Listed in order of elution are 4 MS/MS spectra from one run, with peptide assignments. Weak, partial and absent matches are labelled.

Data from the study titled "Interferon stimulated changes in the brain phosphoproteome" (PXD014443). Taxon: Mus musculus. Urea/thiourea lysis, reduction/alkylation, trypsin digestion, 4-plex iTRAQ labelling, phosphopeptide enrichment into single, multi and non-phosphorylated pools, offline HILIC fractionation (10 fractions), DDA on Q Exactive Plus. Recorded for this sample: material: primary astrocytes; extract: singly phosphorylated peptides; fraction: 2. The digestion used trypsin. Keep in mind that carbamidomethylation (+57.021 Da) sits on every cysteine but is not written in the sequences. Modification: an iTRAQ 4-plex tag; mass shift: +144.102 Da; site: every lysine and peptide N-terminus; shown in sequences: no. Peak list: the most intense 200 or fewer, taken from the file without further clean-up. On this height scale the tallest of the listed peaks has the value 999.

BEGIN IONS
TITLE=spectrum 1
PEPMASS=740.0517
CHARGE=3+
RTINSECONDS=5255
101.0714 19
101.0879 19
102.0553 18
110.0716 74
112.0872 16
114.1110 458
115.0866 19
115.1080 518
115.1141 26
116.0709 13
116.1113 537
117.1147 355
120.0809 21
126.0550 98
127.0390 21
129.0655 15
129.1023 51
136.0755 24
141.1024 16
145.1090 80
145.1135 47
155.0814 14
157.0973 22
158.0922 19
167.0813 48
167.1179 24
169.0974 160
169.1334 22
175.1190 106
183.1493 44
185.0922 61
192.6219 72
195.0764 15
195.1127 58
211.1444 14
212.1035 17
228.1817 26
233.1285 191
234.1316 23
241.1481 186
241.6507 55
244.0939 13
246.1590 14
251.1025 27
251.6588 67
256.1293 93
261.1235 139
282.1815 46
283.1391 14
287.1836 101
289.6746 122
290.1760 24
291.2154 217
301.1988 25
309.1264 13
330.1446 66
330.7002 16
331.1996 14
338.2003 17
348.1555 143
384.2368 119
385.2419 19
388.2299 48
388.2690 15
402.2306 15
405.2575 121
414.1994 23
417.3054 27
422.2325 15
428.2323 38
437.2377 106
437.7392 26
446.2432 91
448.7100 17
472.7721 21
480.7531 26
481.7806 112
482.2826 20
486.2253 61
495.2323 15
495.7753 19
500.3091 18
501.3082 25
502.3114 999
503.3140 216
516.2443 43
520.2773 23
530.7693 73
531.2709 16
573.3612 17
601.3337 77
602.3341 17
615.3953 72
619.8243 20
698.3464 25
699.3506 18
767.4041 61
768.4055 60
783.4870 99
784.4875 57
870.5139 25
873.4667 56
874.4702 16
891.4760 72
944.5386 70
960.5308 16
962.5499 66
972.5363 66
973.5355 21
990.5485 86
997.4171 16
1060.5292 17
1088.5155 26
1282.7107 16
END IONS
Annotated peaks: y1 = 291.2154, y2 = 405.2575, y3 = 502.3114, y3^2 = 251.6588, y4 = 615.3953, y6 = 783.4870, y7 = 870.5139, b1 = 417.3054, b7^2 = 495.2323, b8 = 1088.5155, y2-NH3 = 388.2299, b3-H3PO4 = 573.3612, b3-H3PO4^2 = 287.1836, b4-H3PO4^2 = 330.7002, b5-H2O^2 = 414.1994, b7-H3PO4 = 891.4760, b7-H3PO4^2 = 446.2432, b7-H2O^2 = 486.2253, b8-H3PO4 = 990.5485, b8-H3PO4^2 = 495.7753, a8 = 1060.5292, int. SPA = 256.1293, int. PAI = 282.1815, int. PYS-H2O = 330.1446, int. PYS = 348.1555, int. PYSPA = 516.2443, Y immonium = 136.0755, cleaved tag = 145.1090, reporter ion = 114.1110, reporter ion = 115.1080, reporter ion = 115.1141, reporter ion = 116.1113, reporter ion = 117.1147, b4-H3PO4^2 13C = 331.1996, y3 13C = 503.3140, y6 13C = 784.4875
First choice: KSS(ph)SSSGVPYSPAIPNK (prob. 60%); or KS(ph)SSSSGVPYSPAIPNK (prob. 30%)
Too few site-determining ions to place the modification firmly.

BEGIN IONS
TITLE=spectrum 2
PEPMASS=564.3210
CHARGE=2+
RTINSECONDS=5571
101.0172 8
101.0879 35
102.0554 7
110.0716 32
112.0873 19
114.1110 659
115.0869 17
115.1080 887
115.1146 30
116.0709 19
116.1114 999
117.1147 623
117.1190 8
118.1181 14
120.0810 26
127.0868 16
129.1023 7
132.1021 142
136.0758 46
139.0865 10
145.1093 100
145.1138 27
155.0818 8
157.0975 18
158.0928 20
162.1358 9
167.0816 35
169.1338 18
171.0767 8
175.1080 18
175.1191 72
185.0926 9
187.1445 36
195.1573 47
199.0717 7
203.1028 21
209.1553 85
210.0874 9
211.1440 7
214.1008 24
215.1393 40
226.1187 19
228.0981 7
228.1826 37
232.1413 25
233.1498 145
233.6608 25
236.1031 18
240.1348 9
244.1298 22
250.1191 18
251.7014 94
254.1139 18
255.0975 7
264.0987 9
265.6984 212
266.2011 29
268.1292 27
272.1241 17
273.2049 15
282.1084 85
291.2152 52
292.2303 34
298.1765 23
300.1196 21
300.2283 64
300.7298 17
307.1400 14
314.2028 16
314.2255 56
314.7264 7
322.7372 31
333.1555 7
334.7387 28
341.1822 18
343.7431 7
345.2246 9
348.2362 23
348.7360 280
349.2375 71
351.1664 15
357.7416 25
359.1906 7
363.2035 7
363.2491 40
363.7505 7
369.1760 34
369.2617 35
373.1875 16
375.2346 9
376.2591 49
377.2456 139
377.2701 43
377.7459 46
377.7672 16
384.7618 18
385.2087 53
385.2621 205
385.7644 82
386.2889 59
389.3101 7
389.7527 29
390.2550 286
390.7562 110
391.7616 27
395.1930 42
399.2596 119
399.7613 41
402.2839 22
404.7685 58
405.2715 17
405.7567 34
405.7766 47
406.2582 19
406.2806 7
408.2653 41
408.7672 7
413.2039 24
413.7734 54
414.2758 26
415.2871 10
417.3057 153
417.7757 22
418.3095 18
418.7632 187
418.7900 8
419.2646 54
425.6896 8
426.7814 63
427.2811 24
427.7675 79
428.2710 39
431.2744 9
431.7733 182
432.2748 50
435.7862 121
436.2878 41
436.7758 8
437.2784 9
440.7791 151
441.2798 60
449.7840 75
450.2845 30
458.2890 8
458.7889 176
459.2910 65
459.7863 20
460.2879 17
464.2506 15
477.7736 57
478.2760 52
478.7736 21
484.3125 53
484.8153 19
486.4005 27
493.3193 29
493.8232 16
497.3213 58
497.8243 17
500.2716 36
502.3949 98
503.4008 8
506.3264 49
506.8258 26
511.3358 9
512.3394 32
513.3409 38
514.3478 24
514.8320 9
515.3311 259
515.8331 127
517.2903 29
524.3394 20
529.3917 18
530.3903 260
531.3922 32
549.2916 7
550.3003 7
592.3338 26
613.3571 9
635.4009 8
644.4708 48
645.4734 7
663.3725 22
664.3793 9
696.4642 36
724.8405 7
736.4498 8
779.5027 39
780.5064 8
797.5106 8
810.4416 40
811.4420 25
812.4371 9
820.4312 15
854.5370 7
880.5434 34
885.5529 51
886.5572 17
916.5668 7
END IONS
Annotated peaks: y1 = 132.1021, y2 = 233.1498, b1 = 417.3057, b2 = 530.3903, y2-H2O = 215.1393, y5-H3PO4 = 500.2716, y6-H3PO4 = 613.3571, b4-H3PO4 = 696.4642, b4-H3PO4^2 = 348.7360, b5-H3PO4 = 797.5106, b5-H3PO4^2 = 399.2596, b6-H3PO4^2 = 449.7840, a1 = 389.3101, a2 = 502.3949, prec-H3PO4^2 = 515.3311, cleaved tag = 145.1093, reporter ion = 114.1110, reporter ion = 115.1080, reporter ion = 115.1146, reporter ion = 116.1114, reporter ion = 117.1147, reporter ion = 117.1190, reporter ion 13C = 118.1181, b4-H3PO4^2 13C = 349.2375, b5-H3PO4^2 13C = 399.7613, b1 13C = 418.3095, b6-H3PO4^2 13C = 450.2845, a2 13C = 503.4008, prec-H3PO4^2 13C = 515.8331, b2 13C = 531.3922
First choice: KLPS(ph)TTL (prob. 75%); or KLPST(ph)TL (prob. 20%)
Too few site-determining ions to place the modification firmly.

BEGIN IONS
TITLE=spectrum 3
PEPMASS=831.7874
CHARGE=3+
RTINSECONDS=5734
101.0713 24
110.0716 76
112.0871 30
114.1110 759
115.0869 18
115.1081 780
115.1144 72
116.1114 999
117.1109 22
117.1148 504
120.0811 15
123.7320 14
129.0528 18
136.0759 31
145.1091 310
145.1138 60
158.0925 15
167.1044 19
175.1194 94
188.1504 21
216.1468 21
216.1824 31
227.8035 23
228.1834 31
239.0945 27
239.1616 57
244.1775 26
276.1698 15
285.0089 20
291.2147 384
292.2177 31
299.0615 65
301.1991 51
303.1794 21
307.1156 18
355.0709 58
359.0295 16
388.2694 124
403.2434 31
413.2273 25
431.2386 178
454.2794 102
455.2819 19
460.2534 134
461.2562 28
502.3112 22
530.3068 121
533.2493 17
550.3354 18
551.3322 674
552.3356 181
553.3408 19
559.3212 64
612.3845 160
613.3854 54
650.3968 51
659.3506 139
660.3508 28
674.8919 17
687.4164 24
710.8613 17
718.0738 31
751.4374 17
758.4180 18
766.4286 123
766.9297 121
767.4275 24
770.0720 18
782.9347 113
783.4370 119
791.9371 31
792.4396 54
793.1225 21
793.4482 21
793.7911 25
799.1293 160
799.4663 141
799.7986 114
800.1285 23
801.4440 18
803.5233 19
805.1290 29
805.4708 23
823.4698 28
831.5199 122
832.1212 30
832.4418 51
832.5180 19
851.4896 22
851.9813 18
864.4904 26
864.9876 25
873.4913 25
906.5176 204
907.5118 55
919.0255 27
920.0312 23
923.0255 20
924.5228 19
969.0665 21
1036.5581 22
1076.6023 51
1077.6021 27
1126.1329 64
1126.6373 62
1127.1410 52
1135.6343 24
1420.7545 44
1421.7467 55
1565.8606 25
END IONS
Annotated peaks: y1 = 291.2147, y2 = 454.2794, y3 = 551.3322, y3^2 = 276.1698, y4 = 650.3968, y5 = 751.4374, b1 = 244.1775, b3 = 460.2534, b4 = 559.3212, b9^2 = 674.8919, y12-H3PO4^2 = 782.9347, y13-H3PO4^2 = 919.0255, y16-H3PO4^2 = 1076.6023, b11-H3PO4^2 = 766.4286, b13-H3PO4^2 = 873.4913, b14-H3PO4^2 = 923.0255, a1 = 216.1824, prec-H3PO4^3 = 799.1293, R-NH3 immonium = 112.0871, Y immonium = 136.0759, cleaved tag = 145.1091, reporter ion = 114.1110, reporter ion = 115.1081, reporter ion = 115.1144, reporter ion = 116.1114, reporter ion = 117.1109, reporter ion = 117.1148, y1 13C = 292.2177, y2 13C = 455.2819, b3 13C = 461.2562, y3 13C = 552.3356, y3 13C2 = 553.3408, b11-H3PO4^2 13C = 766.9297, b11-H3PO4^2 13C2 = 767.4275, y12-H3PO4^2 13C = 783.4370, prec-H3PO4^3 13C = 799.4663, prec-H3PO4^3 13C2 = 799.7986, prec-H3PO4^3 13C3 = 800.1285
First choice: VSEVKPTYRNS(ph)ITVPYK (prob. 90%); or VSEVKPT(ph)YRNSITVPYK (prob. 5%)
Too few site-determining ions to place the modification firmly.
Calculated monoisotopic mass: 2492.3405 Da
Precursor mass error: -0.1 ppm
Share of listed intensity explained: 67%

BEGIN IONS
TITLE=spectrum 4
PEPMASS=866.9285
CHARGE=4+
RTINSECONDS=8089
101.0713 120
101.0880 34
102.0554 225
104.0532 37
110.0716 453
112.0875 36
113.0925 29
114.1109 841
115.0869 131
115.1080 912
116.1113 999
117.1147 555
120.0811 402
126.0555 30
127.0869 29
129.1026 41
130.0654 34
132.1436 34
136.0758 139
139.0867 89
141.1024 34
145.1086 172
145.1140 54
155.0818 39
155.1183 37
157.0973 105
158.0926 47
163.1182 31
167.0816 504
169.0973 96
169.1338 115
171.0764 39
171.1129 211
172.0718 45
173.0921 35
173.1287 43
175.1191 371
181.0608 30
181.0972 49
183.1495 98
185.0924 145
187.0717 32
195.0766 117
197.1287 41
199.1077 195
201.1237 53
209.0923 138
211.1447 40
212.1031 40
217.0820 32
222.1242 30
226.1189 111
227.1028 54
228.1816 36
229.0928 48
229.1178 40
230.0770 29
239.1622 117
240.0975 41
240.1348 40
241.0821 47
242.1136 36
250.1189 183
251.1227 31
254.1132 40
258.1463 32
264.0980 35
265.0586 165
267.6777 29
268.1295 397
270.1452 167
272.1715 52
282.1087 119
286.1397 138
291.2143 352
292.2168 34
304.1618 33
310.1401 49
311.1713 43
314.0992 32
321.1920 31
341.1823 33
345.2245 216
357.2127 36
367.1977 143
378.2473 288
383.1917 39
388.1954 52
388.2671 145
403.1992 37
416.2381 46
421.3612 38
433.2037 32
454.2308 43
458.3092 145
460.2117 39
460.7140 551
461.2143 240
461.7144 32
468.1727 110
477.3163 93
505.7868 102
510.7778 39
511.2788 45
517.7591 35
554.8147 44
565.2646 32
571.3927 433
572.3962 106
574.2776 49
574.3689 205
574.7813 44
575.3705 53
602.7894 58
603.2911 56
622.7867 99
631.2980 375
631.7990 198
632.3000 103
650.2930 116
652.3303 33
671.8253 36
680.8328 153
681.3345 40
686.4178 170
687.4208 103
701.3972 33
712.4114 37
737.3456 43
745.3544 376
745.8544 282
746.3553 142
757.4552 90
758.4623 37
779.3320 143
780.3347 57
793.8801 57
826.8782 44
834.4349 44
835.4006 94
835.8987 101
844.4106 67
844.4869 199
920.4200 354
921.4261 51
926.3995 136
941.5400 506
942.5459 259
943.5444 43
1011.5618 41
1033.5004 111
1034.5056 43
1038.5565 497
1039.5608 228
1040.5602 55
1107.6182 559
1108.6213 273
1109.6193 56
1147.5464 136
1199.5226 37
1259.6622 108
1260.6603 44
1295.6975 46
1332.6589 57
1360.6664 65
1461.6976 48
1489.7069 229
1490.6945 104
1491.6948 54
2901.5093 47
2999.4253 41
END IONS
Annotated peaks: y1 = 175.1191, y3 = 345.2245, y4 = 458.3092, y5 = 571.3927, y6 = 686.4178, y7 = 757.4552, y8 = 844.4869, y9 = 941.5400, b2 = 416.2381, b6^2 = 403.1992, b7 = 920.4200, b7^2 = 460.7140, b8 = 1033.5004, b9 = 1147.5464, b9^2 = 574.2776, b10^2 = 602.7894, b11^2 = 631.2980, b12 = 1360.6664, b12^2 = 680.8328, b13 = 1489.7069, b13^2 = 745.3544, b14^2 = 793.8801, b15^2 = 844.4106, y1-NH3 = 158.0926, y10-H3PO4^2 = 505.7868, y11-H3PO4 = 1107.6182, y13-H3PO4 = 1295.6975, b11-NH3^2 = 622.7867, b12-H2O^2 = 671.8253, b15-H2O^2 = 835.4006, a12 = 1332.6589, a13 = 1461.6976, int. NGG = 229.0928, int. GVE-H2O = 268.1295, int. GVE = 286.1397, int. GVEP = 383.1917, E immonium = 102.0554, R-NH3 immonium = 112.0875, cleaved tag = 145.1086, reporter ion = 114.1109, reporter ion = 115.1080, reporter ion = 116.1113, reporter ion = 117.1147, b7^2 13C = 461.2143, b7^2 13C2 = 461.7144, y5 13C = 572.3962, b9^2 13C = 574.7813, b10^2 13C = 603.2911, b11^2 13C = 631.7990, b11^2 13C2 = 632.3000, b12^2 13C = 681.3345, y6 13C = 687.4208, b13^2 13C = 745.8544, b13^2 13C2 = 746.3553, y7 13C = 758.4623, b15-H2O^2 13C = 835.8987, b7 13C = 921.4261, y9 13C = 942.5459, y9 13C2 = 943.5444, b8 13C = 1034.5056, y11-H3PO4 13C = 1108.6213, y11-H3PO4 13C2 = 1109.6193
First choice: RDTSSNDINGGVEPTPSTVSTPS(ph)PSADLLGLR (prob. 90%)
Calculated monoisotopic mass: 3463.6590 Da
Precursor mass error: +7.5 ppm
Share of listed intensity explained: 57%